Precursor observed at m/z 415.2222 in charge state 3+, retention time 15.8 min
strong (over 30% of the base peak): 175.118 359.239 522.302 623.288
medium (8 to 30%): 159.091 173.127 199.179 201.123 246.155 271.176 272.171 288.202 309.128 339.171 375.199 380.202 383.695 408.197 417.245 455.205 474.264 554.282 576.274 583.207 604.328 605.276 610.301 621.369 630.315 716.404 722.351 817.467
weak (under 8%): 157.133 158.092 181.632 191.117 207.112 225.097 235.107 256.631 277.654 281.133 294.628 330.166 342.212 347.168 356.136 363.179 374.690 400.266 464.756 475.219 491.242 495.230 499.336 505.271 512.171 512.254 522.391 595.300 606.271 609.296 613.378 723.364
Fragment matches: 158.092 [y1-NH3], 175.118 [y1], 207.112 [internal YA-CO], 235.107 [internal YA], 271.176 [y2-NH3], 281.133 [a4], 288.202 [y2], 309.128 [b4], 342.212 [y3-NH3], 359.239 [y3], 380.202 [a5], 408.197 [b5], 495.230 [b6], 505.271 [y4-NH3], 522.302 [y4], 605.276 [b7-H2O], 621.369 [y5], 623.288 [b7], 722.351 [b8]
Candidate: GGGHVSQVYAIR - 99%
PTMs: none
Error: -1.7 ppm
Share of listed intensity explained: 48%
Backbone bonds with an ion: 8 of 11
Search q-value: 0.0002
Protein match: Small ribosomal subunit protein uS9A (RPS16A, P0CX51)
Taxon: Saccharomyces cerevisiae
Neutral mass: 1242.645 Da
Specificity: one end was not made by the enzyme
Residues the ladder does not order: G1-H4

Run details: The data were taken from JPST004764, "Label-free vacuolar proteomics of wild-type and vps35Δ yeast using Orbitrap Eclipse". The material is from Saccharomyces cerevisiae. Recorded for this sample: strain: BY4741; material: isolated vacuoles; genotype: vps35 deletion; time: stationary phase. The protease here was trypsin. The spectra come from Orbitrap Eclipse, and fragmentation was by HCD.